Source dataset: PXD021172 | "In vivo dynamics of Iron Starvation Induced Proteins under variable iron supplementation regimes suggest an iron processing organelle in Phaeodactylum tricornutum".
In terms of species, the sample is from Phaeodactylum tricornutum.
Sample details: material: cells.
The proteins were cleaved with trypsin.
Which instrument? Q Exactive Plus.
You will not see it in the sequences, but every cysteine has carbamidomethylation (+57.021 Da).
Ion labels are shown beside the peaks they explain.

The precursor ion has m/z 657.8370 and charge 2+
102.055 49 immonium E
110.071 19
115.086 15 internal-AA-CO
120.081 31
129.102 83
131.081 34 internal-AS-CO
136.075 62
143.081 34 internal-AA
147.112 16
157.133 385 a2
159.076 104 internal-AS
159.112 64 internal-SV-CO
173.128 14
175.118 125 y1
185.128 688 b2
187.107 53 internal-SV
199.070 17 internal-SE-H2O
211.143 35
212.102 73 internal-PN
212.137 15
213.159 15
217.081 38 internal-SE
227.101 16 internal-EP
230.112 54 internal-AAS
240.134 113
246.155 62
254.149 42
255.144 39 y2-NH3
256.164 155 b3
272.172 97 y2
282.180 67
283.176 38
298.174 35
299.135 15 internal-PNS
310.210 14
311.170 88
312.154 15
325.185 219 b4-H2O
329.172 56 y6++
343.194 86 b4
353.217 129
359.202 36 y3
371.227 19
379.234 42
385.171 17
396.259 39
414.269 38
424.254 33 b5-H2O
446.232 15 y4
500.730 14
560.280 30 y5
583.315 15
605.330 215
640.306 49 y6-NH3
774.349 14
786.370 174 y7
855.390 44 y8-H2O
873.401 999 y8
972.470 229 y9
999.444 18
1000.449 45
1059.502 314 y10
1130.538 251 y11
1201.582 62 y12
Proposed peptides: {"LAASVSEPNSSPR": "99%"}
Modified residues: none | Formula: C54H91N17O21 | Calculated mass: 1313.6575 Da | Matched intensity: 77% | Organism: Phaeodactylum tricornutum | Order not fixed by the main ion series: none